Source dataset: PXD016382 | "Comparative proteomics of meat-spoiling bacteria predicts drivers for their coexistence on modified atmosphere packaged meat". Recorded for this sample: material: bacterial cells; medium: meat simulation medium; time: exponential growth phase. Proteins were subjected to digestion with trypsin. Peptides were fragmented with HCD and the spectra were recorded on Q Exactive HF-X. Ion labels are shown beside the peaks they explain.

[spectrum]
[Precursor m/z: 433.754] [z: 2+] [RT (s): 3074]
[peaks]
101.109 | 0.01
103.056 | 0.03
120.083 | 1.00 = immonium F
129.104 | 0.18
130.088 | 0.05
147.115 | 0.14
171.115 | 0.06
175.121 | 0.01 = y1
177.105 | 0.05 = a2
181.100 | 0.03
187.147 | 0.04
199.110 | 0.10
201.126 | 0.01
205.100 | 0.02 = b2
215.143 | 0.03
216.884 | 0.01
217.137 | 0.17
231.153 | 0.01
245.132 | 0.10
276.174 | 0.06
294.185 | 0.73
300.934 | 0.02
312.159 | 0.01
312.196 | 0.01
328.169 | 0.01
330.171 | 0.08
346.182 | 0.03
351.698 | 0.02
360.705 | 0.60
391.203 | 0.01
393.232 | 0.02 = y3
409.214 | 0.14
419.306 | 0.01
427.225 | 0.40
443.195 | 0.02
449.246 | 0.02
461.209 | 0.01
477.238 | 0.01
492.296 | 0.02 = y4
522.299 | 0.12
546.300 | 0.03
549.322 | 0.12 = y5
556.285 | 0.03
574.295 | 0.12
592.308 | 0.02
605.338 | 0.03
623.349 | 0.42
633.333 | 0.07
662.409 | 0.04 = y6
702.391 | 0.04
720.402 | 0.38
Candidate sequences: {"GFIGVAFR": 0.98}
Formula: C42H63N11O9
Intensity explained: 22%
Cleavages seen: 5 of 7
Neutral mass: 865.493 Da
Residues whose order the peaks leave open: G1-F2, A6-F7
Probably co-isolated: FPTIDFK (2+, m/z 434.24): y1 147.115, b2 245.132, y2 294.185, b3 346.182, y3 409.214, y4 522.299, b5 574.295, y5 623.349, y6 720.402